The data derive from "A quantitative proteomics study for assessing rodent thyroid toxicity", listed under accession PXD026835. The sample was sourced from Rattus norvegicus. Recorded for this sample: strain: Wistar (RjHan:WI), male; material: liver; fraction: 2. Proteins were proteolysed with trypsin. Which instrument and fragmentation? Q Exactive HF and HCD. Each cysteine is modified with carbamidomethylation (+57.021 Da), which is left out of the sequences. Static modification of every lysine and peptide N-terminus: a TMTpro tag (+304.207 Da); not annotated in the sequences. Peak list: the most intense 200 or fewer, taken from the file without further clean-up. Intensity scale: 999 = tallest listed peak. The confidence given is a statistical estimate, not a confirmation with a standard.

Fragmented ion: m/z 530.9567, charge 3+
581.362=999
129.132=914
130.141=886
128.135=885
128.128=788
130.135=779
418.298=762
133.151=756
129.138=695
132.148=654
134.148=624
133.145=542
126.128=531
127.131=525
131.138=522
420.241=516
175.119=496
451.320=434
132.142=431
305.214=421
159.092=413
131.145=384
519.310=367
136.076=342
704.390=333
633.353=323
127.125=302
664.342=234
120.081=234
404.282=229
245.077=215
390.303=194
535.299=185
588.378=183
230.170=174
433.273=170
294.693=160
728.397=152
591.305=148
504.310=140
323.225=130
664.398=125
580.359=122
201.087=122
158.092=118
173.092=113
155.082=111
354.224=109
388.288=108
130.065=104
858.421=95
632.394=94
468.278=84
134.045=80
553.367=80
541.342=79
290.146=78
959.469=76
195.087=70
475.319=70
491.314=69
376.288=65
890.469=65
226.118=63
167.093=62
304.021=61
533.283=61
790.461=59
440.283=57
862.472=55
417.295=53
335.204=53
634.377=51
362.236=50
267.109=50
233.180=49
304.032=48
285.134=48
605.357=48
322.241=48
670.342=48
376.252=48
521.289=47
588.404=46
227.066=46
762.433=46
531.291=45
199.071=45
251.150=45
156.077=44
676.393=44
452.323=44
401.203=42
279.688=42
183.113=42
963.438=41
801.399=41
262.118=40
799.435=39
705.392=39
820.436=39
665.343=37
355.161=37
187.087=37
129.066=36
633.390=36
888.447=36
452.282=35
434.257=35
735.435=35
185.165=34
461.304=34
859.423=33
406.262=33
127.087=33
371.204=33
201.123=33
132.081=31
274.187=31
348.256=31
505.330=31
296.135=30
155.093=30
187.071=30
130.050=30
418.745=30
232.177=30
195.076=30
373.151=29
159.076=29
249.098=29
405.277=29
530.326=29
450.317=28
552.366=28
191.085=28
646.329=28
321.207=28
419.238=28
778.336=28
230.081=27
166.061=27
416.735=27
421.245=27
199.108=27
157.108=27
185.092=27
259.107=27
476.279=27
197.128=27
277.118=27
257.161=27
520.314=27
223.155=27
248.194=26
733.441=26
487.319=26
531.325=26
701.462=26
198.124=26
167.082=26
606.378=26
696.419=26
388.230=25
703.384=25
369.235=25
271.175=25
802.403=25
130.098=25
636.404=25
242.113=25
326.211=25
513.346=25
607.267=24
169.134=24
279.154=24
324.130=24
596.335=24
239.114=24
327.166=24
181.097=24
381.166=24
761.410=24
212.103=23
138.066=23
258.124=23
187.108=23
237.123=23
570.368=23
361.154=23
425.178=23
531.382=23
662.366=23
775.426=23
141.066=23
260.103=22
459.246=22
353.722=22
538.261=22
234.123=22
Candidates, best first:
- DVLTGHEFNVR, secure, 99%
Formula: C64[13C]7H112N18[15N]2O21
Monoisotopic mass: 1589.8486 Da
Precursor mass error: -0.2 ppm
Cleavages seen: 10 of 10
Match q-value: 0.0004
Source protein: Glycerol-3-phosphate dehydrogenase, mitochondrial (Gpd2, P35571)
Neutral mass: 1589.848 Da
Fragment assignments:
| m/z | ion |
|---|---|
| 175.12 | y1 |
| 274.19 | y2 |
| 388.23 | y3 |
| 535.30 | y4 |
| 664.34 | y5 |
| 801.40 | y6 |
| 401.20 | y6++ |
| 858.42 | y7 |
| 959.47 | y8 |
| 420.24 | b1 |
| 519.31 | b2 |
| 632.39 | b3 |
| 733.44 | b4 |
| 790.46 | b5 |
| 157.11 | y1-H2O |
| 158.09 | y1-NH3 |
| 257.16 | y2-NH3 |
| 371.20 | y3-NH3 |
| 646.33 | y5-H2O |
| 491.31 | a2 |
| 296.14 | internal-TGH |
| 324.13 | internal-GHE |
| 425.18 | internal-TGHE |
| 120.08 | imm F |
| 305.21 | intact tag |
| 126.13 | tag reporter |
| 127.13 | tag reporter |
| 127.13 | tag reporter |
| 128.13 | tag reporter |
| 128.14 | tag reporter |
| 129.13 | tag reporter |
| 129.14 | tag reporter |
| 130.14 | tag reporter |
| 130.14 | tag reporter |
| 131.14 | tag reporter |
| 131.15 | tag reporter |
| 132.14 | tag reporter |
| 132.15 | tag reporter |
| 133.15 | tag reporter |
| 133.15 | tag reporter |
| 134.15 | tag reporter |
| 421.25 | b1 isotope |
| 520.31 | b2 isotope |
| 665.34 | y5 isotope |
| 802.40 | y6 isotope |
| 859.42 | y7 isotope |